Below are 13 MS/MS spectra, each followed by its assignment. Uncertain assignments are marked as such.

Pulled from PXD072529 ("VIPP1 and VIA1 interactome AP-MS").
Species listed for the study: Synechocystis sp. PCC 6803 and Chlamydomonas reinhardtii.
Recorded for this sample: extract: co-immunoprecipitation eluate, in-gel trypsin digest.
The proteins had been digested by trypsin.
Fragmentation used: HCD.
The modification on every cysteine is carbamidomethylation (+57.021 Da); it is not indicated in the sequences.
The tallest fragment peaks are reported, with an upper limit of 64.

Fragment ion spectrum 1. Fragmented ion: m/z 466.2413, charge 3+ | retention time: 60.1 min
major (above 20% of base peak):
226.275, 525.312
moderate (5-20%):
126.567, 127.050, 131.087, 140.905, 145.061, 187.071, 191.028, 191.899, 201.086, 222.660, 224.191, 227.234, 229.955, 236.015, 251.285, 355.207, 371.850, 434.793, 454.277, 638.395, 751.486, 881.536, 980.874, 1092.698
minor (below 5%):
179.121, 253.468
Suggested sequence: GDSGEAELLAVAHK
Probability: 90%
Chemical formula: C59H97N17O22
Explained intensity: 21%
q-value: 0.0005
Residues whose order the peaks leave open: G1-E7, A12-K14
Fragment annotation:
m/z 145.061: a2
m/z 355.207: y3
m/z 454.277: y4
m/z 525.312: y5
m/z 638.395: y6
m/z 751.486: y7

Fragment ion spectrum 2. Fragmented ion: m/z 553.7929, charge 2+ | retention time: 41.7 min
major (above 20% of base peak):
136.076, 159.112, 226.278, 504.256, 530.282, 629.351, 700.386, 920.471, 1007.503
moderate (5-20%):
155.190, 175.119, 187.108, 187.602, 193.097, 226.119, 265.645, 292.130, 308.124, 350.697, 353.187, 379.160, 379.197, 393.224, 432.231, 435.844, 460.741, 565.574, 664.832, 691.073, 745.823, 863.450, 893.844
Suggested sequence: VSGYAVHFAR
Probability: 99%
Chemical formula: C51H75N15O13
Explained intensity: 73%
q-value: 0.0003
Residues whose order the peaks leave open: F8-A9
Fragment annotation:
m/z 136.076: immonium Y
m/z 159.112: a2
m/z 175.119: y1
m/z 187.108: b2
m/z 226.119: b3-H2O
m/z 292.130: int GYA
m/z 308.124: int SGY
m/z 350.697: y6^2
m/z 379.160: int SGYA
m/z 393.224: y3
m/z 432.231: y7^2
m/z 460.741: y8^2
m/z 504.256: y9^2
m/z 530.282: y4
m/z 629.351: y5
m/z 700.386: y6
m/z 863.450: y7
m/z 920.471: y8
m/z 1007.503: y9

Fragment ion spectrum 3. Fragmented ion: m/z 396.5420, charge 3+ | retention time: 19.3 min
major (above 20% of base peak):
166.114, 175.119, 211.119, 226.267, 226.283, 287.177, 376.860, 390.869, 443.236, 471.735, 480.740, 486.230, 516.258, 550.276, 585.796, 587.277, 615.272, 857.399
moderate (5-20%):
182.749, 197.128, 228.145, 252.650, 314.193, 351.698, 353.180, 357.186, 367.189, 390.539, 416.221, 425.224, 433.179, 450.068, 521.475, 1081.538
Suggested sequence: AREEEIERR
Probability: 99%
Chemical formula: C47H82N18O18
Explained intensity: 68%
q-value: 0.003
Residues whose order the peaks leave open: A1-R2, I6-E7
Fragment annotation:
m/z 166.114: y2^2
m/z 175.119: y1
m/z 211.119: b2-NH3
m/z 228.145: b2
m/z 287.177: y4^2
m/z 314.193: y2-NH3
m/z 351.698: y5^2
m/z 357.186: b3
m/z 390.539: p-H2O^3
m/z 390.869: p-NH3^3
m/z 416.221: y6^2
m/z 443.236: y3-NH3
m/z 471.735: y7-H2O^2
m/z 480.740: y7^2
m/z 486.230: b4
m/z 550.276: y8-NH3^2
m/z 587.277: a5
m/z 615.272: b5
m/z 857.399: b7

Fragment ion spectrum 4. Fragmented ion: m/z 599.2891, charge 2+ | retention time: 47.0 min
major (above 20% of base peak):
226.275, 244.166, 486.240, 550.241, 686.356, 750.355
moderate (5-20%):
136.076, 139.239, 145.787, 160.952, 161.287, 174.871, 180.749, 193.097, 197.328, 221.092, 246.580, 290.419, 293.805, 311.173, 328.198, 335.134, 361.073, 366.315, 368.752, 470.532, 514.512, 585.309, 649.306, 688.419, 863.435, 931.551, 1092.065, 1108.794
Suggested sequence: GYNLTVGGGM(ox)GR
Probability: 90%
Chemical formula: C49H80N16O17S
Explained intensity: 38%
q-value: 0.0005
Residues whose order the peaks leave open: G1-Y2, G7-R12
Fragment annotation:
m/z 136.076: immonium Y
m/z 193.097: a2
m/z 221.092: b2
m/z 335.134: b3
m/z 486.240: y6-CH4SO
m/z 550.241: y6
m/z 585.309: y7-CH4SO
m/z 649.306: y7
m/z 686.356: y8-CH4SO
m/z 750.355: y8
m/z 863.435: y9

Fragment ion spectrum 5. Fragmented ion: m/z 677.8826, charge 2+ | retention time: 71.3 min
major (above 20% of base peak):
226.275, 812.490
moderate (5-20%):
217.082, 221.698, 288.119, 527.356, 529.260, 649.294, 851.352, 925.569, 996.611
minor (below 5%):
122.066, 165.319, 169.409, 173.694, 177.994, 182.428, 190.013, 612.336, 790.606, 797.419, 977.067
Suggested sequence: SEAAALGVEPAVLK
Probability: 90%
Chemical formula: C60H103N15O20
Explained intensity: 33%
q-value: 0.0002
Residues whose order the peaks leave open: S1-E2, G7-E9, P10-K14
Fragment annotation:
m/z 217.082: b2
m/z 288.119: b3
m/z 527.356: y5
m/z 812.490: y8
m/z 925.569: y9
m/z 996.611: y10

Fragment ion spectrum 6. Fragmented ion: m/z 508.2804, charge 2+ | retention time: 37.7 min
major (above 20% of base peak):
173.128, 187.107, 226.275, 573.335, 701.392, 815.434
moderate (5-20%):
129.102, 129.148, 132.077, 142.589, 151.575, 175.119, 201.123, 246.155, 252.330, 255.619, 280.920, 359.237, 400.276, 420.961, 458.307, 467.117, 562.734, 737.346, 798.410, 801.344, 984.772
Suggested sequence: TVNQDVLAR
Probability: 99%
Chemical formula: C42H74N14O15
Explained intensity: 57%
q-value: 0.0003
Residues whose order the peaks leave open: T1-V2
Fragment annotation:
m/z 173.128: a2
m/z 175.119: y1
m/z 201.123: b2
m/z 246.155: y2
m/z 359.237: y3
m/z 458.307: y4
m/z 573.335: y5
m/z 701.392: y6
m/z 798.410: y7-NH3
m/z 815.434: y7

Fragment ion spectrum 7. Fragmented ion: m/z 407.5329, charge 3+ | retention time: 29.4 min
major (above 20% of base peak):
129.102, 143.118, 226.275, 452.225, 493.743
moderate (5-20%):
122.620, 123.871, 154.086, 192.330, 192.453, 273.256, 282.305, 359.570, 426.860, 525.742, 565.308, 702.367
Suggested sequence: GLGGSM(ox)HIYNR
Probability: 90%
Chemical formula: C51H81N17O16S
Explained intensity: 48%
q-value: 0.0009
Residues whose order the peaks leave open: G1-L2, G3-M6, Y9-R11
Fragment annotation:
m/z 143.118: a2
m/z 452.225: y3
m/z 493.743: y9-CH4SO^2
m/z 525.742: y9^2
m/z 565.308: y4
m/z 702.367: y5

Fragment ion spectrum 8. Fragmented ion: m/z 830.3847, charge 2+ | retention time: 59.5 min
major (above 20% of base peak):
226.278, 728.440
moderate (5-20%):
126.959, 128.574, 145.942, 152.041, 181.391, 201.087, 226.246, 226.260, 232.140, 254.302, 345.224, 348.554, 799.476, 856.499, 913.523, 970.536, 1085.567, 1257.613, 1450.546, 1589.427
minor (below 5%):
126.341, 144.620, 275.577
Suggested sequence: AESDGDDGGGAGGGVLLGR
Probability: 99%
Chemical formula: C65H106N22O29
Explained intensity: 36%
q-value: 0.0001
Residues whose order the peaks leave open: A1-E2, S3-D4, G5-D6, G12-L16, G18-R19
Fragment annotation:
m/z 201.087: b2
m/z 232.140: y2
m/z 345.224: y3
m/z 728.440: y8
m/z 799.476: y9
m/z 856.499: y10
m/z 913.523: y11
m/z 970.536: y12
m/z 1085.567: y13
m/z 1257.613: y15

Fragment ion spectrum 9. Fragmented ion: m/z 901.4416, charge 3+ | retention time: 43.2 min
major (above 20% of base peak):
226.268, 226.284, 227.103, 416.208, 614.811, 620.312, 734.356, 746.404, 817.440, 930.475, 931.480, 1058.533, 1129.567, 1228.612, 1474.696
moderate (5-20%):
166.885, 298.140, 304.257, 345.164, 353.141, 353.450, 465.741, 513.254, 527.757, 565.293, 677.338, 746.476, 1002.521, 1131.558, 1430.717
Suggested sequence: HPQSAVGGPVQASEEPEANAPTTSAAAK
Probability: 90%
Chemical formula: C113H180N34O43
Explained intensity: 75%
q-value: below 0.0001
Residues whose order the peaks leave open: H1-V6, S13-E15, P21-K28
Fragment annotation:
m/z 227.103: int EP
m/z 298.140: int PEA
m/z 345.164: b3-H2O
m/z 416.208: b9^2
m/z 465.741: b10^2
m/z 565.293: b12^2
m/z 614.811: y13^2
m/z 620.312: b6
m/z 677.338: b7
m/z 734.356: b8
m/z 746.404: y8
m/z 817.440: y9
m/z 930.475: b10
m/z 931.480: y10
m/z 1002.521: y11
m/z 1058.533: b11
m/z 1129.567: b12
m/z 1131.558: y12
m/z 1228.612: y13
m/z 1474.696: b15

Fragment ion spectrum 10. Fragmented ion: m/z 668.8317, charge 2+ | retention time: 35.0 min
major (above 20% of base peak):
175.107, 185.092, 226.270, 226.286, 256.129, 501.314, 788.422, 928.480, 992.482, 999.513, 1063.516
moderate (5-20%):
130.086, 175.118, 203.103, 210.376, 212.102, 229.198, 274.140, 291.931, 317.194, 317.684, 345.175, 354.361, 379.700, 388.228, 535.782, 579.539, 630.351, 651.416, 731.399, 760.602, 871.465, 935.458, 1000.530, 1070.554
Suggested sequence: TTAAGM(ox)GTELAAAR
Probability: 99%
Chemical formula: C53H93N17O21S
Explained intensity: 69%
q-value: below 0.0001
Residues whose order the peaks leave open: none
Fragment annotation:
m/z 175.107: a2
m/z 175.118: y1
m/z 185.092: b2-H2O
m/z 203.103: b2
m/z 256.129: b3-H2O
m/z 274.140: b3
m/z 317.194: y3
m/z 345.175: b4
m/z 388.228: y4
m/z 501.314: y5
m/z 630.351: y6
m/z 731.399: y7
m/z 788.422: y8
m/z 871.465: y9-CH4SO
m/z 928.480: y10-CH4SO
m/z 935.458: y9
m/z 992.482: y10
m/z 999.513: y11-CH4SO
m/z 1063.516: y11
m/z 1070.554: y12-CH4SO

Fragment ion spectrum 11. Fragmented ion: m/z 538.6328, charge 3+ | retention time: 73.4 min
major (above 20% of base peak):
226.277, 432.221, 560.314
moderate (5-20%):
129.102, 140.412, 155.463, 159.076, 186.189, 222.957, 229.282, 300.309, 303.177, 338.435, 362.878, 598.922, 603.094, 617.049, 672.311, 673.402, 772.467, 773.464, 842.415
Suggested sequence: DADKEIVAVIKEAGR
Probability: 90%
Chemical formula: C69H120N20O24
Explained intensity: 34%
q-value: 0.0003
Residues whose order the peaks leave open: D1-I6, V7-A8, A13-R15
Fragment annotation:
m/z 159.076: a2
m/z 303.177: y3
m/z 432.221: y4
m/z 560.314: y5
m/z 672.311: b6
m/z 673.402: y6
m/z 772.467: y7
m/z 842.415: b8

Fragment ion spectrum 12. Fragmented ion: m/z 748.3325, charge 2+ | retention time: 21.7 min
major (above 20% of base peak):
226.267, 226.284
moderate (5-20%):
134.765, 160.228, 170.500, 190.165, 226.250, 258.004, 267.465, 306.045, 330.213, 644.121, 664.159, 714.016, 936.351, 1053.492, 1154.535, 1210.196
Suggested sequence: GM(ox)HTSQQTYEAAR
Probability: 60%
Fragment annotation:
m/z 1053.492: y9
m/z 1154.535: y10

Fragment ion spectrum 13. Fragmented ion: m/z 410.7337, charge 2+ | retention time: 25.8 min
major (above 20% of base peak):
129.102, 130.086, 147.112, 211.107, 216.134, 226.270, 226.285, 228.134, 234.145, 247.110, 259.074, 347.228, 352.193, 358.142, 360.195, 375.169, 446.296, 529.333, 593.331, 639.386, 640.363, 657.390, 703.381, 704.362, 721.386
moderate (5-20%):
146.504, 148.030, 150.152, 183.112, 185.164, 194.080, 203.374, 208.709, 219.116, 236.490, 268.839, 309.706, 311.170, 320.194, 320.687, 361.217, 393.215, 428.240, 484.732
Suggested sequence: VQM(ox)VLSK
Probability: 99%
Chemical formula: C35H65N9O11S
Explained intensity: 70%
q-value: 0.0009
Residues whose order the peaks leave open: none
Fragment annotation:
m/z 129.102: y1-H2O
m/z 130.086: y1-NH3
m/z 147.112: y1
m/z 211.107: b2-NH3
m/z 216.134: y2-H2O
m/z 219.116: int M(ox)V-CO
m/z 228.134: b2
m/z 234.145: y2
m/z 247.110: int M(ox)V
m/z 311.170: b3-CH4SO
m/z 347.228: y3
m/z 352.193: y6-H2O^2
m/z 358.142: b3-NH3
m/z 360.195: int M(ox)VL
m/z 375.169: b3
m/z 446.296: y4
m/z 529.333: y5-CH4SO
m/z 593.331: y5
m/z 657.390: y6-CH4SO
m/z 703.381: y6-H2O
m/z 704.362: y6-NH3
m/z 721.386: y6